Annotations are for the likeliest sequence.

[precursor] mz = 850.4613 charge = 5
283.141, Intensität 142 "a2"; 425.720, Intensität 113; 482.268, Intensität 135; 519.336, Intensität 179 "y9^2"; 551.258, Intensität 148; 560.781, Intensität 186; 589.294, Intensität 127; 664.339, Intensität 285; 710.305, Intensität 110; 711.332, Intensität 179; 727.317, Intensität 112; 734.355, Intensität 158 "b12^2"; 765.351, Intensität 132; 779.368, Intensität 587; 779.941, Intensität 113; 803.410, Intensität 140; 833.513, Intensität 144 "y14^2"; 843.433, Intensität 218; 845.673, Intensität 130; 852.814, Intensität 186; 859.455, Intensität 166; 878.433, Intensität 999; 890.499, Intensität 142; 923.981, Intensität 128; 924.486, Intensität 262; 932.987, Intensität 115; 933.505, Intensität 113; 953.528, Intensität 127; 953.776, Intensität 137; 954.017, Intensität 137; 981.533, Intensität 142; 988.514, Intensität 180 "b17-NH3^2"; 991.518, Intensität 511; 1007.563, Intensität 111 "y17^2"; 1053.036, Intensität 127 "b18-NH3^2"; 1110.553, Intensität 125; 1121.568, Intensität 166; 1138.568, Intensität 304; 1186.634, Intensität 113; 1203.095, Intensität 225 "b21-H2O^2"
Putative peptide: YFQLQTDHTPVHLALLDEISTC(+57.02)HQLLHPQVLQLLVK
Estimated confidence: 60%
Precursor neutral mass: 4247.270 Da

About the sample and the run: Organism of origin: Homo sapiens. The digest was prepared with trypsin. Instrument of acquisition: autoflex.